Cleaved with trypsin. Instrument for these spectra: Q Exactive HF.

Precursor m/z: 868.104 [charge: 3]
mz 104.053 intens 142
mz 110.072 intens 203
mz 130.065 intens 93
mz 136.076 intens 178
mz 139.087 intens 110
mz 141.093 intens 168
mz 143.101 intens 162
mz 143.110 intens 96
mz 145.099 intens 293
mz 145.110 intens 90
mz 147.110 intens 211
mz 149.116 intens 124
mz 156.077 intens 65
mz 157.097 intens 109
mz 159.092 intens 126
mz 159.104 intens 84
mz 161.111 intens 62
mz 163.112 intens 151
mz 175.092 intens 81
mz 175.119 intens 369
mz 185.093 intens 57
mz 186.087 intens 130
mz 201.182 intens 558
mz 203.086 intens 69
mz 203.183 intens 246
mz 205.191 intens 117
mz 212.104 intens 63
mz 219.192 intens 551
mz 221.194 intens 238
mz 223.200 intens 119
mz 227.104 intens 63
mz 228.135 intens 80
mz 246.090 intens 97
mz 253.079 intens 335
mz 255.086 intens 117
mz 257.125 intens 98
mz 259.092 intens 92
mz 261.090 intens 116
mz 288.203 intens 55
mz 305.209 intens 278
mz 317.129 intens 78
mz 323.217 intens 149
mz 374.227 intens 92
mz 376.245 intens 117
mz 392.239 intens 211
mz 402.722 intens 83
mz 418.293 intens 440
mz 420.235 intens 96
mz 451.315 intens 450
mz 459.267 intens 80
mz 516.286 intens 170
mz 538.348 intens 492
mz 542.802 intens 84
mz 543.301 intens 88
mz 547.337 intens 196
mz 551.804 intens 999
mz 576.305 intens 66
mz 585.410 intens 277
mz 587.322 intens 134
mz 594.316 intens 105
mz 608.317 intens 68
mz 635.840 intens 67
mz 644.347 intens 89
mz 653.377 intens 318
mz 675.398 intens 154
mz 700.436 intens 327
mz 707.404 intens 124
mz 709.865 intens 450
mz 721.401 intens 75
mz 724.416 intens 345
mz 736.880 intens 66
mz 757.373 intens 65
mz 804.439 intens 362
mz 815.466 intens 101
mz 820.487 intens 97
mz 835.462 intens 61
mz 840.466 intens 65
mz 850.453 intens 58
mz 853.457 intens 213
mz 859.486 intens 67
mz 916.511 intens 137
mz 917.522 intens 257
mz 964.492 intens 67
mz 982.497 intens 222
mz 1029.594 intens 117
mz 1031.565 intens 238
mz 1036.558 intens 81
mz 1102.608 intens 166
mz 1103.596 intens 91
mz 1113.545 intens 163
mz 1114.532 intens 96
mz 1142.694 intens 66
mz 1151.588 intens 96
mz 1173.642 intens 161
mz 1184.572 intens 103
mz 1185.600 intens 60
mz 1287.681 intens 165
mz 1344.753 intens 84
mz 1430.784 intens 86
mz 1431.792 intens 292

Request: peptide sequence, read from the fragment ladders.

Precursor m/z 868.104 at 3+ works out to 2601.290 Da neutral mass.

The y series is read from the C-terminus and starts from water plus a proton (19.018):
y1 451.315: +432.297 = K(+304.21)
y2 538.348: +87.033 = S
y3 653.377: +115.029 = D
y4 724.416: +71.039 = A
y5 853.457: +129.041 = E
y6 982.497: +129.040 = E
y7 1113.545: +131.048 = M
y8 1184.572: +71.027 = A
Remainder from the last y ion to MH+: 1417.73 = a gap (residues unknown)

b-ion ladder, read starting at the N-terminus, from a single proton (1.007):
b1 418.293: +417.286 = L/I with the terminal +304.21
b2 547.337: +129.044 = E
b3 675.398: +128.061 = Q
b4 804.439: +129.041 = E
b5 917.522: +113.083 = L/I
b6 1031.565: +114.043 = N
b7 1102.608: +71.043 = A
b8 1173.642: +71.034 = A
b9 1287.681: +114.039 = N

Given the precursor mass, the b ion at 1287.681 and the y ion at 1184.572 break bonds that are 131.05 apart: M

Calculated mass 2601.288 Da; matched peptide (itraq8)-LEQELNAANMAMEEADSK(itraq8). These steps cannot tell L from I.

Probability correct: 0.99
Marked peaks: 451.315 = y1, 538.348 = y2, 653.377 = y3, 724.416 = y4, 853.457 = y5, 982.497 = y6, 1113.545 = y7, 1184.572 = y8, 418.293 = b1, 547.337 = b2, 675.398 = b3, 804.439 = b4, 917.522 = b5, 1031.565 = b6, 1102.608 = b7, 1173.642 = b8, 1287.681 = b9, 964.492 = y6-H2O, 257.125 = internal-NAA, 317.129 = internal-ANM, 104.053 = imm(M)